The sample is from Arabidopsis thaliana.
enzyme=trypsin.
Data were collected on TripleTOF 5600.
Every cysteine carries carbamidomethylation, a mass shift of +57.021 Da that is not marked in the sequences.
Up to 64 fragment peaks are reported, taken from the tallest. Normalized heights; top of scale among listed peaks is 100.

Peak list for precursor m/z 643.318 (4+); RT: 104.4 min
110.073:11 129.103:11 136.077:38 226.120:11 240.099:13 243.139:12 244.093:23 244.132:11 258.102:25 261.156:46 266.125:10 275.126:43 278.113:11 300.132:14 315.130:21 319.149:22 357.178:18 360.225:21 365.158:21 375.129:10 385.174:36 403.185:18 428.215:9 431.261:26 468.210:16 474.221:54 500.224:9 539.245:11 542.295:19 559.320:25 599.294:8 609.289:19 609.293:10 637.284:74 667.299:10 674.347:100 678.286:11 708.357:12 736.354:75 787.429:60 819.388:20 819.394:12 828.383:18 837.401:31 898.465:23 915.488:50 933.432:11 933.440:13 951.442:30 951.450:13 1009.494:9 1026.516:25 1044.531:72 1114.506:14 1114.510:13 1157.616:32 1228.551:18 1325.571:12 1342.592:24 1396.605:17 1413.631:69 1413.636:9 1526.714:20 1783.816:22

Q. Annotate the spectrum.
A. y2 = 261.156, y3 = 360.225, y4 = 431.261, y5 = 559.320, y6 = 674.347, y7 = 787.429, y8 = 915.488, y9 = 1044.531, y10 = 1157.616, b2 = 275.126, b3 = 403.185, b4 = 474.221, b5 = 637.284, b5^2+ = 319.149, b6 = 736.354, b7 = 837.401, b8 = 951.442, b9 = 1114.506, b10 = 1228.551, b11 = 1342.592, b12 = 1413.631, b13 = 1526.714, b14^2+ = 828.383, b15 = 1783.816, y1-H2O = 129.103, y2-NH3 = 244.132, y5-NH3 = 542.295, y8-NH3 = 898.465, y9-H2O = 1026.516, b3-H2O = 385.174, b7-H2O = 819.388, b8-H2O = 933.432, b11-NH3 = 1325.571, b12-NH3 = 1396.605, a5 = 609.289, a6 = 708.357, internal-DQ = 244.093, internal-HQ = 266.125, internal-NY = 278.113, internal-NNA = 300.132, internal-DQA = 315.130, internal-QLD = 357.178, internal-NALE = 428.215, internal-HQAY = 500.224, immonium H = 110.073, immonium Y = 136.077

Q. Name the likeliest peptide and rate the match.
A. HHQAYVTNYNNALEQLDQAVNK (99%)

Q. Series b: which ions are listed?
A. b2, b3, b4, b5, b6, b7, b8, b9, b10, b11, b12, b13, b14 and b15.

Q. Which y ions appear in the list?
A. y2, y3, y4, y5, y6, y7, y8, y9 and y10.

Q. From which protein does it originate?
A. Superoxide dismutase [Mn] 1, mitochondrial (MSD1, O81235), residues 59 to 80; it is shared, with other genes numbering 3.

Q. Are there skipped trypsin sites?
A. None present.